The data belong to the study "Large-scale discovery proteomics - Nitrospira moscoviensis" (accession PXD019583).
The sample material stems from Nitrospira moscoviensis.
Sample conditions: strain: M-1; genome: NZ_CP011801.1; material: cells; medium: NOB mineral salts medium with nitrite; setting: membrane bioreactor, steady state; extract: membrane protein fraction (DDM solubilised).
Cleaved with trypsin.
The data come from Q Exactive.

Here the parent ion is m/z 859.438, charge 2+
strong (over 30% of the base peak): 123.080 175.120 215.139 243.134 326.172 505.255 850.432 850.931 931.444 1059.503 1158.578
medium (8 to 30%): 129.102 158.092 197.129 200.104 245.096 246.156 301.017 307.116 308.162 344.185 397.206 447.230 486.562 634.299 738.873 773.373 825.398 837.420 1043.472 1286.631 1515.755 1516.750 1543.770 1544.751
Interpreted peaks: 158.092: y1-17, 175.120: y1, 200.104: int(AQ), 215.139: a2, 243.134: b2, 246.156: y2, 326.172: b3-18, 344.185: b3, 397.206: b4-18, 505.255: y4, 634.299: y5, 773.373: y6-17, 850.432: precursor-18^2, 850.931: precursor-17^2, 931.444: y8-17, 1059.503: y9-17, 1158.578: y10-17, 1286.631: y11-17, 1515.755: a14, 1516.750: a14 M+1, 1543.770: b14
Possible peptides:
* ELTAQVQSAREQMAR: 90%
Modified residues: none
Elemental formula: C69H120N24O25S
Theoretical neutral mass: 1716.8577 Da
Backbone bonds with an ion: 6 of 14
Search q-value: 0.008
Protein: LysM domain-containing protein (NITMOv2_2298, A0A0K2GCW8)
Protein positions: 83-97
Organism: Nitrospira moscoviensis
Measured neutral mass: 1716.861 Da